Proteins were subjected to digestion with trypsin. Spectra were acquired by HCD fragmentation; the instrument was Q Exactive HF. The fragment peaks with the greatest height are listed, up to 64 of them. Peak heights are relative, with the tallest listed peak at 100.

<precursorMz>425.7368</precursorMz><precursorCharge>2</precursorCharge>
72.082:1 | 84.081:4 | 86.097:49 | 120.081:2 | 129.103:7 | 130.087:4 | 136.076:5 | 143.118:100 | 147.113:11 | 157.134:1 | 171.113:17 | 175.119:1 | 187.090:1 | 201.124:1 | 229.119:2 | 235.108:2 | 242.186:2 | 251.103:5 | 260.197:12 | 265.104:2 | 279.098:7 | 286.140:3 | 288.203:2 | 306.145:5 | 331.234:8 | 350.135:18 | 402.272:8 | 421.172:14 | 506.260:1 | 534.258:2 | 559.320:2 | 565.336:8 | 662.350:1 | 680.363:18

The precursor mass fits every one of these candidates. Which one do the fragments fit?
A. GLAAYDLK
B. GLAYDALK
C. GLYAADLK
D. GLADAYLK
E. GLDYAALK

GLDYAALK, labeled E. b and y ions matched in the spectrum: 4 for A, 5 for B, 4 for C, 4 for D and 8 for E.

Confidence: 0.99
Explained peaks: y1 147.113, y2 260.197, y3 331.234, y4 402.272, y5 565.336, y6 680.363, b2 171.113, b3 286.140, y1-H2O 129.103, y1-NH3 130.087, y2-H2O 242.186, y6-H2O 662.350, a2 143.118, int(LD-CO) 201.124, int(LD) 229.119, int(YA) 235.108, int(DY-CO) 251.103, int(DY) 279.098, int(YAA) 306.145, int(DYA) 350.135, int(DYAA) 421.172, Imm-K-NH3 84.081, Imm-L/I 86.097, Imm-Y 136.076